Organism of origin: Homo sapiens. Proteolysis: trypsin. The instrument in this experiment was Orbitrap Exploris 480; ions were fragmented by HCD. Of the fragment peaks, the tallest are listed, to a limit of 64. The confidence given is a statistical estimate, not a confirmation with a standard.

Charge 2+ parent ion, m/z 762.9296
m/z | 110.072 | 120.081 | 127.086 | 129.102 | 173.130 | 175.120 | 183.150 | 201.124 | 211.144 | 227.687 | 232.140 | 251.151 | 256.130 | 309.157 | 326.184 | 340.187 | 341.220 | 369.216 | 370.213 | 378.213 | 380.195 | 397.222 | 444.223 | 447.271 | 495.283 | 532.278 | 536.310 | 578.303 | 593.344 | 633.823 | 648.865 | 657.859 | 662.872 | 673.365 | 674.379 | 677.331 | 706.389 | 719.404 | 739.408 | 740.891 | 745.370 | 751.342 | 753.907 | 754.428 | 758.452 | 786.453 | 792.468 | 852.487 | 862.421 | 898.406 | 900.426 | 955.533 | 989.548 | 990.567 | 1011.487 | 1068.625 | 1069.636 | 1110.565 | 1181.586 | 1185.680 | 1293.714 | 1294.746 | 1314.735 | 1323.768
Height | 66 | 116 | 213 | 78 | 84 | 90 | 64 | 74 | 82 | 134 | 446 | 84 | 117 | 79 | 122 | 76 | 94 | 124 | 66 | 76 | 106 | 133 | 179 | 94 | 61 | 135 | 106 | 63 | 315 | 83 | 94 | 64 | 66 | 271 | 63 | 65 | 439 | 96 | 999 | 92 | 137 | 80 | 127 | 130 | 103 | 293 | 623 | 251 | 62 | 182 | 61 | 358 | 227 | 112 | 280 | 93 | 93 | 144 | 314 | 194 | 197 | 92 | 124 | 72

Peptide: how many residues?
Residues: 14.

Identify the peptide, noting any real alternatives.
  IPEPVHLPVVPDGR (prob. 99%)

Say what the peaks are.
110.072 (immonium H) | 175.120 (y1) | 183.150 (a2) | 211.144 (b2) | 232.140 (y2) | 251.151 (int(HL)) | 340.187 (b3) | 370.213 (y7²⁺) | 444.223 (y4) | 447.271 (int(PVHL)) | 495.283 (y9²⁺) | 536.310 (b5) | 593.344 (y11²⁺) | 648.865 (y12-H2O²⁺) | 657.859 (y12²⁺) | 673.365 (b6) | 706.389 (y13²⁺) | 739.408 (y7) | 754.428 (parent-NH3²⁺) | 758.452 (a7) | 786.453 (b7) | 852.487 (y8) | 989.548 (y9) | 1185.680 (y11) | 1293.714 (b12) | 1314.735 (y12)

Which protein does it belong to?
ABI gene family member 3 (ABI3, Q9P2A4), residues 188 to 201.

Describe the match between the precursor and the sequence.
The error is -0.9 ppm relative to the theoretical m/z of 762.9303.

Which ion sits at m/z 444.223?
The peak at m/z 444.223 belongs to y4, i.e. the last 4 residues (PDGR), charge 1+.